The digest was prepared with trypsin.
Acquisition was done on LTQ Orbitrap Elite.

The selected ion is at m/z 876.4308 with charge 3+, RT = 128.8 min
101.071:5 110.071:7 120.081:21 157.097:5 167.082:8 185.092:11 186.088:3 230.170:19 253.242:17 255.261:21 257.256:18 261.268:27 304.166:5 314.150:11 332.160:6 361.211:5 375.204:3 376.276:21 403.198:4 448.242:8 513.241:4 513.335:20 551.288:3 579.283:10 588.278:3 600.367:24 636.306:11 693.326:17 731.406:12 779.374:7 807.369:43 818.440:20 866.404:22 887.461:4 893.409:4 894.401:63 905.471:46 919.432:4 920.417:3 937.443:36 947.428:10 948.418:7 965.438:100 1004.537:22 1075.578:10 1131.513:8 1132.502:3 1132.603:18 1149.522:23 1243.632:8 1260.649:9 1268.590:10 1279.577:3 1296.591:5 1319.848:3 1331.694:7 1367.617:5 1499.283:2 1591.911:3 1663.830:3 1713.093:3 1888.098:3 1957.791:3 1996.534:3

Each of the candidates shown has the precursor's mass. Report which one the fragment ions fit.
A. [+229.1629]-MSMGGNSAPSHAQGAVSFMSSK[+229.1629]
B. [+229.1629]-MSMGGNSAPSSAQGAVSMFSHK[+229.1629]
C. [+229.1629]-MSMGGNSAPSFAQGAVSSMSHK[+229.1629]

C
Matched b and y ions: 10 for A, 12 for B and 22 for C.

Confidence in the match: 99%
Fragment assignments:
| m/z | ion |
|---|---|
| 965.438 | b8 |
| 894.401 | b7 |
| 905.471 | y6 |
| 807.369 | b6 |
| 937.443 | a8 |
| 600.367 | y3 |
| 1149.522 | b10 |
| 866.404 | a7 |
| 1004.537 | y7 |
| 120.081 | Imm-F |
| 376.276 | y1 |
| 513.335 | y2 |
| 818.440 | y5 |
| 230.170 | cleaved tag |
| 1132.603 | y9 |
| 693.326 | b5 |
| 731.406 | y4 |
| 185.092 | internal PS |
| 636.306 | b4 |
| 314.150 | internal PSF-H2O |
| 947.428 | b8-H2O |
| 1075.578 | y8 |
| 579.283 | b3 |
| 1268.590 | a11 |
| 1260.649 | y10 |
| 1131.513 | b10-H2O |
| 167.082 | internal PS-H2O |
| 448.242 | b2 |
| 1243.632 | y10-NH3 |
| 110.071 | Imm-H |
| 779.374 | a6 |
| 948.418 | b8-NH3 |
| 1331.694 | y11 |
| 332.160 | internal PSF |
| 157.097 | internal PS-CO |
| 1296.591 | b11 |
| 361.211 | b1 |
| 1367.617 | b12 |
| 101.071 | Imm-Q |
| 403.198 | internal APSF |
| 887.461 | y6-H2O |
| 588.278 | internal PSFAQG |
| 1132.502 | b10-NH3 |
| 551.288 | a3 |
| 186.088 | internal QG |